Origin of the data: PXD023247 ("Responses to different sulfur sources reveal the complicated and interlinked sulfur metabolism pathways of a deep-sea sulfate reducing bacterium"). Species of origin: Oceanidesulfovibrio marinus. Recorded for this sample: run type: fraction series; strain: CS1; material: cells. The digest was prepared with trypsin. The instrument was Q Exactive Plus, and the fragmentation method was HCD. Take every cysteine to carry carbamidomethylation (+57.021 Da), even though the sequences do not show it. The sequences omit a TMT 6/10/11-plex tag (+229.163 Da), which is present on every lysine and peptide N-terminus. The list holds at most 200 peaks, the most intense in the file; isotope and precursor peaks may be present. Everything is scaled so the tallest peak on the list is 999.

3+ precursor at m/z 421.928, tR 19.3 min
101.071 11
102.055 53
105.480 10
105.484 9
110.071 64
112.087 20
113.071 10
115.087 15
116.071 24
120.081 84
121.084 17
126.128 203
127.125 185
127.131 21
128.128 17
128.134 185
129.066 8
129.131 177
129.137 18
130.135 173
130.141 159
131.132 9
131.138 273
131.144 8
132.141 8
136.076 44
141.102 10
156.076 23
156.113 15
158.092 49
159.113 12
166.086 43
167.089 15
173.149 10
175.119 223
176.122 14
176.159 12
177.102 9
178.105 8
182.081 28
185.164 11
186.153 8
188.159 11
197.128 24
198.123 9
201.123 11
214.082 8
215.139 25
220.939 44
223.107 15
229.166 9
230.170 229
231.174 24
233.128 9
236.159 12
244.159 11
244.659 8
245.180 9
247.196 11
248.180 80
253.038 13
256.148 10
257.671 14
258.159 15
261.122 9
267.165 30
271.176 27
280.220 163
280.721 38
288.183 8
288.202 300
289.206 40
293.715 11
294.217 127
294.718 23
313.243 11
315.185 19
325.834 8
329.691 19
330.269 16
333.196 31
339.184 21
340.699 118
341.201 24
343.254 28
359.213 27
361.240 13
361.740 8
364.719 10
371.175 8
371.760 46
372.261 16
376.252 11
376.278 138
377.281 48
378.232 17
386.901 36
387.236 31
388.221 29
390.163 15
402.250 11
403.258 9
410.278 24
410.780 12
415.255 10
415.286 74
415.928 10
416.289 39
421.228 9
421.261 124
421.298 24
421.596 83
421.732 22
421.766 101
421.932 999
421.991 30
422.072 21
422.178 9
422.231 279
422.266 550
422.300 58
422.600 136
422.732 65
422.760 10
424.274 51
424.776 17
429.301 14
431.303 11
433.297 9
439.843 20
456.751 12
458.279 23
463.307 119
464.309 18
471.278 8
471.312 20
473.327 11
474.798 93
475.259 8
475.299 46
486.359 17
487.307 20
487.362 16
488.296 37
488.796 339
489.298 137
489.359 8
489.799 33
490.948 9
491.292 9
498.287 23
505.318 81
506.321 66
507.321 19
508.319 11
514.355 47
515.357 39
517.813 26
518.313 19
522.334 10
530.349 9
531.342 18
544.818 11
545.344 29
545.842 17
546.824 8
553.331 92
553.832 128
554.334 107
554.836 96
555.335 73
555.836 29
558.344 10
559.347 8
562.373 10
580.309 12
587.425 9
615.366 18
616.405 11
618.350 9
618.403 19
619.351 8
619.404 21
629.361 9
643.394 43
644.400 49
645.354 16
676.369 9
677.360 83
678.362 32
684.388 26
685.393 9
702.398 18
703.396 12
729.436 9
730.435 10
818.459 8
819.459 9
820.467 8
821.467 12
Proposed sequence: IQSGSVSK
Probability correct: 90%
Modifications: only the fixed ones
Molecular formula: C49[13C]8H100N12[15N]2O17
Intensity explained: 23%
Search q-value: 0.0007
Explained peaks: 101.071 is imm. Q | 126.128 is reporter ion | 127.125 is reporter ion | 127.131 is reporter ion | 128.128 is reporter ion | 128.134 is reporter ion | 129.131 is reporter ion | 129.137 is reporter ion | 130.135 is reporter ion | 130.141 is reporter ion | 131.132 is reporter ion | 131.138 is reporter ion | 131.144 is reporter ion | 132.141 is reporter ion 13C | 230.170 is cleaved tag | 231.174 is cleaved tag 13C | 343.254 is b_1 | 376.278 is y_1 | 377.281 is y_1 13C | 415.928 is precursor-H2O+++ | 463.307 is y_2 | 464.309 is y_2 13C | 471.312 is b_2 | 530.349 is a_3 | 545.344 is y_3-NH3 | 558.344 is b_3 | 562.373 is y_3 | 615.366 is b_4 | 684.388 is b_5-H2O | 685.393 is b_5-H2O 13C | 702.398 is b_5 | 703.396 is b_5 13C